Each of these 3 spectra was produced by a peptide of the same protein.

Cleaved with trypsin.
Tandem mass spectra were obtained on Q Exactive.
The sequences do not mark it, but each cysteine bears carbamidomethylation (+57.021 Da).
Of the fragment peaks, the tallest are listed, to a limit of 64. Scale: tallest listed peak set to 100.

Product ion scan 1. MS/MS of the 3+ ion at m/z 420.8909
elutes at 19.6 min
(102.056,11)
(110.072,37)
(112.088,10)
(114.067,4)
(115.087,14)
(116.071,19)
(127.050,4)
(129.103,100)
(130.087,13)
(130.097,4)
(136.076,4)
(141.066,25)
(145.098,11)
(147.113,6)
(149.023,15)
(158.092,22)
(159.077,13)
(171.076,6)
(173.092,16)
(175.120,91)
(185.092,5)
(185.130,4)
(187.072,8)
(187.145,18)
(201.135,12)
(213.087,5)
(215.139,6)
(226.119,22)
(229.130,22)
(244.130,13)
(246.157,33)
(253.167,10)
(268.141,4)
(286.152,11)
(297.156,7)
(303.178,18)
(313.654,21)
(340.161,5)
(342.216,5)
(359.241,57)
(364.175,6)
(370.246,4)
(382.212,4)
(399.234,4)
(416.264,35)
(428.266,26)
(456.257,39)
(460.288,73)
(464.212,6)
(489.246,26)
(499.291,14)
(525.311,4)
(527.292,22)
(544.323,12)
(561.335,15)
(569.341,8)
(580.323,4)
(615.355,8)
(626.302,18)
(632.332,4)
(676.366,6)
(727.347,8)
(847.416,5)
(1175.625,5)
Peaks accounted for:
* 112.088 = immonium R-NH3
* 158.092 = y1-NH3
* 159.077 = a2
* 175.120 = y1
* 187.072 = b2
* 229.130 = y2-NH3
* 246.157 = y2
* 297.156 = b3-H2O
* 342.216 = y3-NH3
* 359.241 = y3
* 399.234 = KVGN internal
* 460.288 = y4
* 561.335 = y5
* 676.366 = y6
Ranked matches:
1) ADKVGNDTTLAR (0.99)

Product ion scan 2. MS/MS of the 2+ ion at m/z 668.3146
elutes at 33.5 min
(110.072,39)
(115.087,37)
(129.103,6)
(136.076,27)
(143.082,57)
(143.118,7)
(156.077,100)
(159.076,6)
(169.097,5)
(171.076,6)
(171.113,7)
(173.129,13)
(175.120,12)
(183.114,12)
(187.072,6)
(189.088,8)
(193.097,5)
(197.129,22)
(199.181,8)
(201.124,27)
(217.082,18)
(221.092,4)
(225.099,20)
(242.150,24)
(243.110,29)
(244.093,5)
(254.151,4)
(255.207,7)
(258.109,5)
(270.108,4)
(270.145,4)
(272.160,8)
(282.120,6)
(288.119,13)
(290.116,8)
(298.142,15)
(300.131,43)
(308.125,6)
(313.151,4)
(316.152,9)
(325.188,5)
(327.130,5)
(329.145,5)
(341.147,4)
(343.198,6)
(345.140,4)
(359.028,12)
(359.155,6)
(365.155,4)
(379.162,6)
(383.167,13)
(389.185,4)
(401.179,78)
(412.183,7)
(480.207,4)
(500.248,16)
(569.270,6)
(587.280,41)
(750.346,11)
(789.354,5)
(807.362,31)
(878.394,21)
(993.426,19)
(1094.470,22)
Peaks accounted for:
* 110.072 = immonium H
* 115.087 = a2
* 136.076 = immonium Y
* 143.082 = b2
* 143.118 = AV-CO internal
* 156.077 = y1
* 159.076 = TG internal
* 171.113 = AV internal
* 173.129 = VT-CO internal
* 183.114 = VT-H2O internal
* 187.072 = DA internal
* 189.088 = TD-CO internal
* 193.097 = GY-CO internal
* 201.124 = VT internal
* 217.082 = TD internal
* 221.092 = GY internal
* 225.099 = y2-H2O
* 242.150 = b3
* 243.110 = y2
* 244.093 = DAG internal
* 254.151 = AVT-H2O internal
* 270.108 = TDA-H2O internal
* 272.160 = AVT internal
* 282.120 = y3-H2O
* 288.119 = TDA internal
* 290.116 = GYS-H2O internal
* 298.142 = VTD-H2O internal
* 300.131 = y3
* 308.125 = GYS internal
* 316.152 = VTD internal
* 325.188 = b4-H2O
* 343.198 = b4
* 345.140 = TDAG internal
* 379.162 = AGYS internal
* 383.167 = y4-H2O
* 401.179 = y4
* 500.248 = y5
* 569.270 = y6-H2O
* 587.280 = y6
* 750.346 = y7
* 789.354 = y8-H2O
* 807.362 = y8
* 878.394 = y9
* 993.426 = y10
* 1094.470 = y11
Ranked matches:
1) AAVTDAGYSVTGSH (0.99)

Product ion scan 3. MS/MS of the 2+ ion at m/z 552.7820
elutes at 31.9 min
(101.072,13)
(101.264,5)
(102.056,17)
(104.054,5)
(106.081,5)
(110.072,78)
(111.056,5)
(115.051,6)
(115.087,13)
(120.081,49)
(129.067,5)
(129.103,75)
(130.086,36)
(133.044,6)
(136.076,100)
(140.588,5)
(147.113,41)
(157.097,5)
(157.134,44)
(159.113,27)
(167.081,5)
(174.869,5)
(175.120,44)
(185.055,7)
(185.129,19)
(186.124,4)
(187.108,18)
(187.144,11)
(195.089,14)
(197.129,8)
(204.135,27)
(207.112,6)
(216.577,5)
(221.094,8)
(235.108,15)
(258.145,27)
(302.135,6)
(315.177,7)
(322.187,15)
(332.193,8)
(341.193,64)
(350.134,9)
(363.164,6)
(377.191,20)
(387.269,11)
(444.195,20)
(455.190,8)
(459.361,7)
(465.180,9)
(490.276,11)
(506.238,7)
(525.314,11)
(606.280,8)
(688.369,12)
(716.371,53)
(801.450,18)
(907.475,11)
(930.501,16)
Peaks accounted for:
* 104.054 = immonium M
* 110.072 = immonium H
* 120.081 = immonium F
* 129.103 = y1-H2O
* 130.086 = y1-NH3
* 147.113 = y1
* 159.113 = a2
* 186.124 = y2-H2O
* 187.108 = b2
* 204.135 = y2
* 302.135 = b3
* 322.187 = AIH internal
* 341.193 = y3
* 350.134 = SDF internal
* 465.180 = DFMA internal
* 525.314 = y5
Ranked matches:
1) VSDFMAIHGK (0.98)

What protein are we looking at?
P-type Cu(+) transporter (HMPREF9195_02061, A0AA87TE69, Treponema medium).

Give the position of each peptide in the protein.
ADKVGNDTTLAR (324-335), VSDFMAIHGK (502-511), AAVTDAGYSVTGSH (888-901).

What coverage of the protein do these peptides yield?
That is 36 of 901 residues, so 4%.